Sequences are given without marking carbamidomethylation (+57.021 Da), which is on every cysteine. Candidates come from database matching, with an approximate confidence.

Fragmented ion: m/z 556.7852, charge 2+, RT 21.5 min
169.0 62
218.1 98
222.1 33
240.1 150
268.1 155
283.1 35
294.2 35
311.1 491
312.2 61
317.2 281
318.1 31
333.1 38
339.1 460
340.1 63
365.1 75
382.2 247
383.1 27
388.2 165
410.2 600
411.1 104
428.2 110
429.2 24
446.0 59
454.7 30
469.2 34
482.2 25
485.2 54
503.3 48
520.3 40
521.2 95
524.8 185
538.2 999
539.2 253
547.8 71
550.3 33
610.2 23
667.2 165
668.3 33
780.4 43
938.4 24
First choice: GM[Oxidation]QIGGAAVHR
Assignment confidence: 98%
Lower-ranked matches: none
Formula: C45H77N17O14S
Theoretical neutral mass: 1111.5557 Da
Mass error: +0.2 ppm
Protein: UDP-N-acetylenolpyruvoylglucosamine reductase (murB, P08373)
Location: 276-286
Taxon: Escherichia coli
Measured neutral mass: 1111.556 Da
Stretches of unproven order: G1-M2, G6-A7, A8-H10
Annotation: [(667.2, "y7"), (428.2, "b4-H2O"), (547.8, "precursor-H2O++"), (446.0, "b4"), (485.2, "b5-H2O"), (503.3, "b5"), (780.4, "y8"), (333.1, "b3"), (294.2, "y2-H2O"), (668.3, "y7 M+1"), (454.7, "y9++"), (482.2, "y4"), (938.4, "b10"), (610.2, "y6")]

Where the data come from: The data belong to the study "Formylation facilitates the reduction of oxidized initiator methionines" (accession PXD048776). The sample is from Escherichia coli. Sample conditions: method: C18 nanoLC, Orbitrap Fusion Lumos, positive mode, DDA CID. The protein sample was treated with trypsin for digestion. MS2 fragmentation method: CID. MS2 resolution: low (0.5 m/z tolerance).